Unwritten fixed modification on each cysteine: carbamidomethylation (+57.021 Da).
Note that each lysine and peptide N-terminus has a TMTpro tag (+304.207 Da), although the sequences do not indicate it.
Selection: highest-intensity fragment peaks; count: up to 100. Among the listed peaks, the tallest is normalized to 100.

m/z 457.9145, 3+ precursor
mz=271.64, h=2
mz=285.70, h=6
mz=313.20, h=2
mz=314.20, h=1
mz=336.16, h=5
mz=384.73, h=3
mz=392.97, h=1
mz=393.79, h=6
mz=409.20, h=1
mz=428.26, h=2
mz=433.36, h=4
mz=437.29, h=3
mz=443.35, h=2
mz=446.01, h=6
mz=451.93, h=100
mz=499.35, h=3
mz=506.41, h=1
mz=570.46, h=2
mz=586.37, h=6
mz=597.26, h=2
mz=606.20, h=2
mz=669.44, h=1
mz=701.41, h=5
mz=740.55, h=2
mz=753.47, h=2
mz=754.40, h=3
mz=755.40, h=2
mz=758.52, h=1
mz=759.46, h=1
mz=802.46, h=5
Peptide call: GAHTDSPNLR
Certainty: 0.98
Modifications: only the fixed ones
Bond coverage: 5 of 9
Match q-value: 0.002
Taxon: Streptomyces venezuelae
Observed mass: 1370.722 Da
Order not shown by the fragments: G1-A2, P7-R10
Peak labels: [(336.16, "b4^2+"), (384.73, "b5-H2O^2+"), (393.79, "b5^2+"), (433.36, "b2"), (437.29, "b6^2+"), (451.93, "parent-H2O^3+"), (499.35, "y4"), (586.37, "y5"), (701.41, "y6"), (802.46, "y7")]

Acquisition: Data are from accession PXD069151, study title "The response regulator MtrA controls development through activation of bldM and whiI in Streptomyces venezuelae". The sample comes from Streptomyces venezuelae. The study asks how the response regulator MtrA controls development in Streptomyces venezuelae, whose deletion mutant is bald on R2YE but sporulates on MYM agar. Wild-type and mtrA deletion strains were grown on MYM or R2YE (without glucose) agar and compared by TMT-multiplexed proteomics. Conditions of this sample: strain: NRRL B-65442; material: mycelium from agar colonies; time: 5 days; mixed channels: wild type and mtrA deletion, each on MYM agar and R2YE agar; genome: NZ_CP018074.1. Digestion enzyme: trypsin. The instrument was Orbitrap Eclipse, and the fragmentation method was CID. Expect fragment mass errors of up to 0.5 m/z.